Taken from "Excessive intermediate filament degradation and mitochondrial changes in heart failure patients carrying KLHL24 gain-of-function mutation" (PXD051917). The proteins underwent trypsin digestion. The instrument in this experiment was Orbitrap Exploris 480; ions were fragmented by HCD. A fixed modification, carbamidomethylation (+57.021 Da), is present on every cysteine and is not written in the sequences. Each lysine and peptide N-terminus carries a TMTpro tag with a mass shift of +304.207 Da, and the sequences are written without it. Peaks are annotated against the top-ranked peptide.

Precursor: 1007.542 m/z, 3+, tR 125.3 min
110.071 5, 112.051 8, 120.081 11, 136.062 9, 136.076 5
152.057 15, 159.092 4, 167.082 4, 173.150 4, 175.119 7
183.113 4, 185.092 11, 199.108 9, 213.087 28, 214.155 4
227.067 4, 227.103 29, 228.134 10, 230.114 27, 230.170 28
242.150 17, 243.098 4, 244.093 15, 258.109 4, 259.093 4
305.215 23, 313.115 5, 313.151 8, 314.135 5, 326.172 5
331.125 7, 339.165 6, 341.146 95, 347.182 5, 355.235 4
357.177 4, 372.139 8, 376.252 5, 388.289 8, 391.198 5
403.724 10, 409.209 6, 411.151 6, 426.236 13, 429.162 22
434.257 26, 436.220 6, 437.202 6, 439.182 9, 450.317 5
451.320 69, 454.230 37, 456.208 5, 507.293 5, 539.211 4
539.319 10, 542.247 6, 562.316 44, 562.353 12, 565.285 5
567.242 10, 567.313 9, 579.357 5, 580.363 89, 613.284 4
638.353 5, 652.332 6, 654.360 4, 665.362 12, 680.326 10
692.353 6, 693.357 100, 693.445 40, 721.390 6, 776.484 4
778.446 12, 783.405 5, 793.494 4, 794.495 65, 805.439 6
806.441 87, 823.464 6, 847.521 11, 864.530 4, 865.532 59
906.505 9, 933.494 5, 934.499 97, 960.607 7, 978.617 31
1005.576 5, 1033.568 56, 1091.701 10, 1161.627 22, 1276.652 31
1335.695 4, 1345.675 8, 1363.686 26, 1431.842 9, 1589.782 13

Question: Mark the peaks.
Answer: [(451.320, "y1 +K"), (580.363, "y2 +E"), (693.445, "y3 +L"), (794.495, "y4 +T"), (865.532, "y5 +A"), (978.617, "y6 +L"), (1091.701, "y7 +L"), (1431.842, "y10 +PDQ"), (434.257, "b1 +E"), (562.316, "b2 +Q"), (693.357, "b3 +M"), (806.441, "b4 +I"), (934.499, "b5 +Q"), (1033.568, "b6 +V"), (1161.627, "b7 +Q"), (1276.652, "b8 +D"), (1363.686, "b9 +S"), (1589.782, "b11 +PE"), (562.353, "y2-H2O"), (776.484, "y4-H2O"), (847.521, "y5-H2O"), (960.607, "y6-H2O"), (1345.675, "b9-H2O"), (665.362, "a3"), (778.446, "a4"), (906.505, "a5"), (1005.576, "a6"), (1335.695, "a9"), (167.082, "internal SP-H2O"), (185.092, "internal SP"), (199.108, "internal PE-CO"), (213.087, "internal PD"), (214.155, "internal IQ-CO"), (227.103, "internal PE"), (228.134, "internal QV"), (242.150, "internal IQ"), (244.093, "internal QD"), (313.115, "internal QDS-H2O"), (314.135, "internal SPE"), (331.125, "internal QDS"), (341.146, "internal PDQ"), (355.235, "internal QLL"), (357.177, "internal DQL"), (429.162, "internal DSPE"), (439.182, "internal PEPD"), (454.230, "internal PDQL"), (567.242, "internal PEPDQ"), (567.313, "internal PDQLL"), (638.353, "internal PDQLLA"), (680.326, "internal PEPDQL"), (305.215, "whole tag")]

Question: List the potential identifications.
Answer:
1. EQMIQVQDSPEPDQLLATLEK - very strong